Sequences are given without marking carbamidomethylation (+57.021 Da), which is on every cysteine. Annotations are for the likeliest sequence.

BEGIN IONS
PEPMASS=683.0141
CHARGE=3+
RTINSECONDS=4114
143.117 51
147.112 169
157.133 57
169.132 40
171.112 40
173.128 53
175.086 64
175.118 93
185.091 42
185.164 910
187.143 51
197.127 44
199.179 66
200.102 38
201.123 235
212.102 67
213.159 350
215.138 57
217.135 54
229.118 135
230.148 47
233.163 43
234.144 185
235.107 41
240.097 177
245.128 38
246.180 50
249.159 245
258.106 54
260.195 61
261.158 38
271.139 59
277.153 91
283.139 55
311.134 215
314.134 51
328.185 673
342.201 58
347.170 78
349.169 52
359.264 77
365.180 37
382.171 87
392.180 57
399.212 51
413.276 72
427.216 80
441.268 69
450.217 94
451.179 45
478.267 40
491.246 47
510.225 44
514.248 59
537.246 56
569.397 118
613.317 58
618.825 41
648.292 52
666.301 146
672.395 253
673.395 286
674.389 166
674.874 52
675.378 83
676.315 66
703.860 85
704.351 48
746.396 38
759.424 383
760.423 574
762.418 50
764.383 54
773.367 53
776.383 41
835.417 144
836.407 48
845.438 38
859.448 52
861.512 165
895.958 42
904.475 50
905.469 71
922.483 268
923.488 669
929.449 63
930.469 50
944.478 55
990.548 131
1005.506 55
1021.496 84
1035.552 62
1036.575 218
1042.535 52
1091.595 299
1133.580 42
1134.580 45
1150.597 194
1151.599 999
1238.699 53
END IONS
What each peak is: 147.11 y1+ +K; 365.18 y2+ +W[Dioxidation]; 478.27 y3+ +I; 835.42 y6+ +LED; 703.86 y12++; 258.11 b2+ +EQ; 347.17 y2-H2O+; 240.10 b2-H2O+; 311.13 b3-H2O+; 382.17 b4-H2O+; 510.23 b5-H2O+; 776.38 b15-H2O++
Proposed peptide: EQAAQIGVTKGELEDIW[Dioxidation]K
Conf.: 35%
Precursor neutral mass: 2046.020 Da

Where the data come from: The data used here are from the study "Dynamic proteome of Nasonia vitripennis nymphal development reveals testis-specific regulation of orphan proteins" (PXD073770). Species: Nasonia vitripennis. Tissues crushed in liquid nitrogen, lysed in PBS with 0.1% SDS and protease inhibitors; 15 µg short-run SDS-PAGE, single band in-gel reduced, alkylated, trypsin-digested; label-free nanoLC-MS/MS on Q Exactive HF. The peptides result from digestion with trypsin. MS instrument: Q Exactive HF.